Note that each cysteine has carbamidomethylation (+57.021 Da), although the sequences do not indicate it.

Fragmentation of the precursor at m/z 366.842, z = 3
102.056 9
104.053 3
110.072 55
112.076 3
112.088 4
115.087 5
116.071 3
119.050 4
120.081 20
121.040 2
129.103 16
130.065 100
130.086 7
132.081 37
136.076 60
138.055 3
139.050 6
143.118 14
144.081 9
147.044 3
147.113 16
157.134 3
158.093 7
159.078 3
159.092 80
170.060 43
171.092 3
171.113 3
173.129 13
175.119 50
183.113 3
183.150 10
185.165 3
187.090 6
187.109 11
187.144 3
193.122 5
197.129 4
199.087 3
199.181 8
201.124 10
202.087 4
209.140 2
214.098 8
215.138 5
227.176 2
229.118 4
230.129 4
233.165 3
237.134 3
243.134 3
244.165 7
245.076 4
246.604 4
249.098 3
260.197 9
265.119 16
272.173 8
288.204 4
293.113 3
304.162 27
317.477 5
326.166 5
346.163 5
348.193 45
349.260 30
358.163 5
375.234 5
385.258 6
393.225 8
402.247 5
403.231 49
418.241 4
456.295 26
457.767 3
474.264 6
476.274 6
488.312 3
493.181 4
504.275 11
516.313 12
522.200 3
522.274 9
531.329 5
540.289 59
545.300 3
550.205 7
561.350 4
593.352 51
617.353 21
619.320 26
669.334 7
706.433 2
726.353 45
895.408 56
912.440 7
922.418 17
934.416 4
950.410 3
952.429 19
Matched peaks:
| m/z | ion |
|---|---|
| 102.056 | immonium E |
| 110.072 | immonium H |
| 112.088 | immonium R-NH3 |
| 158.093 | y1-NH3 |
| 159.092 | immonium W |
| 175.119 | y1 |
| 304.162 | y2 |
| 326.166 | y5-H2O²⁺ |
| 403.231 | y3 |
| 522.274 | y4-H2O |
| 540.289 | y4 |
| 669.334 | y5 |
| 726.353 | y6 |
| 895.408 | y7-NH3 |
| 912.440 | y7 |
Assignment: WWGEHVER
ID confidence: very high, 99%
PTMs: none | Monoisotopic mass: 1097.5043 Da | Explained intensity: 34% | Backbone bonds with an ion: 7 of 7 | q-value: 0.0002 | Source protein: GPI transamidase component Tta2 (Tb10.70.2130, Q38B93) | Measured neutral mass: 1097.504 Da

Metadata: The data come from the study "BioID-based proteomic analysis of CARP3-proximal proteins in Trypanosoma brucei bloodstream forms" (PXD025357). Organism(s): Trypanosoma brucei. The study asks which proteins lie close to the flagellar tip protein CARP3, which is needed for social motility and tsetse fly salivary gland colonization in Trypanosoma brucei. Conditions of this sample: material: cells; time: bloodstream form. For digestion, trypsin was used. Instrument used: Q Exactive. Charge deconvolution was applied to those fragments whose charge was readable.